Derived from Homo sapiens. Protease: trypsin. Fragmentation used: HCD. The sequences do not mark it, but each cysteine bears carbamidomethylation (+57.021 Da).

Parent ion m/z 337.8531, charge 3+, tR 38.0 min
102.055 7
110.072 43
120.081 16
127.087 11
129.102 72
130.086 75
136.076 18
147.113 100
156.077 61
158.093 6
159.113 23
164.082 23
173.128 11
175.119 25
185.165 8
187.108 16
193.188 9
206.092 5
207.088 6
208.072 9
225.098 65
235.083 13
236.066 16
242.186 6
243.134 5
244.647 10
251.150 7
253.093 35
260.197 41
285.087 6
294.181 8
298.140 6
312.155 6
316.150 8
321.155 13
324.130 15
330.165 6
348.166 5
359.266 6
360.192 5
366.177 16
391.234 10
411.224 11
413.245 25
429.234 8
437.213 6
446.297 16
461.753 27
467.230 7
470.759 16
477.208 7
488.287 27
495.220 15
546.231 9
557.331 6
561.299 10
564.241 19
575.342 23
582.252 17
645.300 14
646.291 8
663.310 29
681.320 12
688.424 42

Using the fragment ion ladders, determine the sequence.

In neutral form, the 3+ precursor at m/z 337.8531 has a mass of 1010.537 Da.

Beginning at water plus a proton (19.018), read the y ions from the C-terminus:
y1 147.113: +128.095 = K
y2 260.197: +113.084 = L/I
y3 359.266: +99.069 = V
y4 446.297: +87.031 = S
y5 575.342: +129.045 = E
y6 688.424: +113.082 = L/I
From the last y ion up to MH+: 323.12 = a gap that fits H + W (order open)

Series: b; read from: N-terminus; start: a proton (1.007):
b? 324.130: +323.123 = a gap that fits H + W (order open)
b? 437.213: +113.083 = L/I

So far the sequence reads [323.123 Da]LESVLK, with masses in place of the unread parts. L = Leu or Ile.

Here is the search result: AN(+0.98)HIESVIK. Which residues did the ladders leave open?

323.123 Da is AN(+0.98)H, whose residues add up to 323.123.
Peptide mass: 1010.540 Da (calculated).

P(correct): 99%
Marked peaks:
m/z 147.113: y1
m/z 130.086: y1-NH3
m/z 129.102: y1-H2O
m/z 110.072: imm. H
m/z 688.424: y6
m/z 260.197: y2
m/z 461.753: y8-H2O^2
m/z 413.245: y7^2
m/z 575.342: y5
m/z 470.759: y8^2
m/z 446.297: y4
m/z 366.177: int N(+0.98)HI
m/z 495.220: int N(+0.98)HIE
m/z 324.130: b3
m/z 316.150: int ESV
m/z 429.234: int IESV
m/z 102.055: imm. E
m/z 242.186: y2-H2O
m/z 330.165: int IES
m/z 298.140: int ESV-H2O
m/z 312.155: int IES-H2O
m/z 359.266: y3
m/z 557.331: y5-H2O
m/z 437.213: b4